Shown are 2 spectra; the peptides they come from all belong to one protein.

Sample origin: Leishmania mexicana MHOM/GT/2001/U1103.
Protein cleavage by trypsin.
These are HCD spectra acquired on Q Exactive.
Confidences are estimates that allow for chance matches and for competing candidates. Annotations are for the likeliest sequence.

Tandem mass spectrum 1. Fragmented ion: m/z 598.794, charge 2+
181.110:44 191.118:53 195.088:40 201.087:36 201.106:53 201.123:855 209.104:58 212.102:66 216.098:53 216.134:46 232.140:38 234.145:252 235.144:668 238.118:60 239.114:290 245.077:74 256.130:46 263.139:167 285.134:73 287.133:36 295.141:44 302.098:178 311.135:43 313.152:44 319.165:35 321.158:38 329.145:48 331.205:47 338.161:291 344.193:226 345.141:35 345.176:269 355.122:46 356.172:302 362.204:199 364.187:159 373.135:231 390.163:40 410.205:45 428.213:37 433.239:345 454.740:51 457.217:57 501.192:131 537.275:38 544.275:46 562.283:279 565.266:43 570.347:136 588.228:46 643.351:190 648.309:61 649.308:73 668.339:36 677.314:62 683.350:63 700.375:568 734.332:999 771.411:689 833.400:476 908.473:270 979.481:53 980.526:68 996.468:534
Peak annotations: y2 (234.145), y3 (362.204), y4 (433.239), y5 (562.283), y6 (677.314), y7 (734.332), y8 (833.400), y9 (996.468), b2 (201.123), b3 (364.187), y2-H2O (216.134), y3-H2O (344.193), y3-NH3 (345.176), y5-H2O (544.275), int. EA (201.087), int. QS (216.098), int. VY-CO (235.144), int. DE (245.077), int. VY (263.139), int. AQS (287.133), int. GDE (302.098), int. EAQ-H2O (311.135), int. EAQ (329.145), int. GDEA (373.135)
Call: TVYVGDEAQSK (very high)

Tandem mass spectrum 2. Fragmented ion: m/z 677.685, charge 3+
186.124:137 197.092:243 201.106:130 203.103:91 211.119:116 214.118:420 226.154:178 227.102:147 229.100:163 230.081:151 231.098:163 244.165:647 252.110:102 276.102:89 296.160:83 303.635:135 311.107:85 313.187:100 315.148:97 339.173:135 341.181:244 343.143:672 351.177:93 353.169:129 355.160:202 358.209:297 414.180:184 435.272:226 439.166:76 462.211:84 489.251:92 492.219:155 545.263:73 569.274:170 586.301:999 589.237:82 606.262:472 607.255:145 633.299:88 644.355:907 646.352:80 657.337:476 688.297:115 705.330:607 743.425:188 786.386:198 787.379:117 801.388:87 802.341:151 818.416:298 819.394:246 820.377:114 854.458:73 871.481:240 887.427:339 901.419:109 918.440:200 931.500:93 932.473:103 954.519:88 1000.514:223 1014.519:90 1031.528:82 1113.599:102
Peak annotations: y2 (244.165), y3 (358.209), y4 (489.251), y5 (586.301), y6 (657.337), y7 (786.386), y8 (887.427), y9 (1000.514), y10 (1113.599), b2 (214.118), b6 (705.330), b6^2+ (353.169), b8 (918.440), b9 (1031.528), y2-H2O (226.154), y3-NH3 (341.181), y5-NH3 (569.274), b2-NH3 (197.092), b7-NH3 (802.341), b8-NH3 (901.419), a2 (186.124), int. PM-CO (201.106), int. TE-CO (203.103), int. PE (227.102), int. PM (229.100), int. TE (231.098), int. HN (252.110), int. PMN (343.143), int. HNV (351.177), int. PEQ (355.160), int. APMN (414.180), int. PEQH (492.219), int. PEQHN (606.262)
Call: VNPEQHNVLLTEAPMNPK (very high)

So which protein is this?
Actin (LMXM_04_1230, E9AKA4).

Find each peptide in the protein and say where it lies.
TVYVGDEAQSK (36-46), VNPEQHNVLLTEAPMNPK (81-98).

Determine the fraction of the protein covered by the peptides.
Coverage by residue: 29 of 360 (8%).